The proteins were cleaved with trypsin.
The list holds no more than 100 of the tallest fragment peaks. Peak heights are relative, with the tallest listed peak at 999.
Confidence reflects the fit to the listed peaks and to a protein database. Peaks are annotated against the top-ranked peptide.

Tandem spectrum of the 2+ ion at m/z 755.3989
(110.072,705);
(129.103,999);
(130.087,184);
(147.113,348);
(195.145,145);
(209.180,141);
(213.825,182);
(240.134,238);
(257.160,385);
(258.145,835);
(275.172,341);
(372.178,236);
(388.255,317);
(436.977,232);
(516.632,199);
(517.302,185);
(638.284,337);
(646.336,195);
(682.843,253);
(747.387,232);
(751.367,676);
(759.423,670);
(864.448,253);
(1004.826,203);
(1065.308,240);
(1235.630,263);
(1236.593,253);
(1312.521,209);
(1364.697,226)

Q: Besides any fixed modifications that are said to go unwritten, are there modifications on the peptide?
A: No modifications to list.

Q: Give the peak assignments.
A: y1 +K = 147.11; y2 +Q = 275.17; y3 +L = 388.26; y4 +E = 517.30; y5 +E = 646.34; y6 +I = 759.42; b2 +KE = 258.15; b5 +NEH = 638.28; b6 +I = 751.37; b7 +I = 864.45; b10 +EEL = 1235.63; y1-H2O = 129.10; y1-NH3 = 130.09; y2-H2O = 257.16; y11-NH3^2+ = 682.84; b2-H2O = 240.13; int IEE = 372.18; immonium H = 110.07

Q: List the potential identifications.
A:
1) KENEHIIEELQK: 99%